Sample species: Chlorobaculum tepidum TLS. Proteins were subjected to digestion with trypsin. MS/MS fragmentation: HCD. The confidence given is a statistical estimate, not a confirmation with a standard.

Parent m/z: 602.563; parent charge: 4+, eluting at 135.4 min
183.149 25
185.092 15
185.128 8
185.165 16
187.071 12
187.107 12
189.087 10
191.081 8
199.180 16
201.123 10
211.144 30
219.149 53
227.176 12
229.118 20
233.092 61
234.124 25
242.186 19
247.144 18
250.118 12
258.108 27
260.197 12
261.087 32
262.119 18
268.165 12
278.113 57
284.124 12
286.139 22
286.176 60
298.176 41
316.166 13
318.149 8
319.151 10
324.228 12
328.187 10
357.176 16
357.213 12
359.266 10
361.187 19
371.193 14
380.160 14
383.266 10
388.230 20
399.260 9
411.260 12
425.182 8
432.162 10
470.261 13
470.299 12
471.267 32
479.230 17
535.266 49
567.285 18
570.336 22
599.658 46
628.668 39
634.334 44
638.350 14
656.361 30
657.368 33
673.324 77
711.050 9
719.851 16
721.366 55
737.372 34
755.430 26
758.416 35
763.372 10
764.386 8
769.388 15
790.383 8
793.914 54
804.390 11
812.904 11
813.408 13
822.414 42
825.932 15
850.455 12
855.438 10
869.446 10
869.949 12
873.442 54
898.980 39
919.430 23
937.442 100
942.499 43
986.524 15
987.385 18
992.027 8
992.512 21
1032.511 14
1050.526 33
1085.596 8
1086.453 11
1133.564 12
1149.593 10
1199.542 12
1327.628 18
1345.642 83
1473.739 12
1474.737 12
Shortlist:
1. YNFVSPIIKPDNMEREDVLK [99%]
Chemical formula: C108H171N27O33S
Explained intensity: 33%
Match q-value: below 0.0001
Annotation:
242.186 y2-H2O
250.118 a2
260.197 y2
261.087 b2-NH3
278.113 b2
298.176 int(SPI)
324.228 int(PII)
328.187 int(DVL)
359.266 y3
361.187 int(NFV)
411.260 int(SPII)
425.182 b3
567.285 y9 2+
599.658 y15 3+
628.668 y16 3+
673.324 y11 2+
737.372 y12 2+
793.914 y13 2+
804.390 b7-NH3
850.455 y14 2+
898.980 y15 2+
942.499 y16 2+
992.027 y17 2+
1133.564 y9
1327.628 y11-H2O
1345.642 y11
1473.739 y12
1474.737 y12 M+1